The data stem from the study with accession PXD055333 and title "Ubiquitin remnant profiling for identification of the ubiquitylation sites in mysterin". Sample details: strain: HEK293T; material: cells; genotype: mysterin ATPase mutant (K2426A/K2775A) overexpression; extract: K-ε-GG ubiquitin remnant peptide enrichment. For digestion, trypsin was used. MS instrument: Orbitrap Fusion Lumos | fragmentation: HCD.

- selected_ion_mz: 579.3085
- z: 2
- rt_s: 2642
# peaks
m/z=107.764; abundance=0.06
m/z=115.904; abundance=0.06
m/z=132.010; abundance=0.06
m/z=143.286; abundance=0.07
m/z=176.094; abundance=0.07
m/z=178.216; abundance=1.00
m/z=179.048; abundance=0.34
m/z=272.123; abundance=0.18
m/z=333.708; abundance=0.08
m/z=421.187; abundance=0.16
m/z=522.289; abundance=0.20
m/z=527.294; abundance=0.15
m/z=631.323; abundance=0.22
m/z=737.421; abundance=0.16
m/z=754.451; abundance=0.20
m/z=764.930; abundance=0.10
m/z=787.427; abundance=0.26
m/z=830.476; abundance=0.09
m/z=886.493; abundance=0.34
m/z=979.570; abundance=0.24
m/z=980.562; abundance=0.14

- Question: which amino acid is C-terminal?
  The residue is cysteine (C).

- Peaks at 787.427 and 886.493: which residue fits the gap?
  The spacing comes out at 99.066. That corresponds to valine (V), residue mass 99.068.

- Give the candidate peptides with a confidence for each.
  DGVVRPLK(+114.04)C(+57.02) (prob. 0.99)

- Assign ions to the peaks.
  y1 = 179.048, b3 = 272.123, y2 = 421.187, b5 = 527.294, y4 = 631.323, b7 = 737.421, y5 = 787.427, y6 = 886.493, b8 = 979.570

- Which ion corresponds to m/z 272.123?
  mz=272.123; ion=b3; description=the first 3 residues (DGV), charge 1+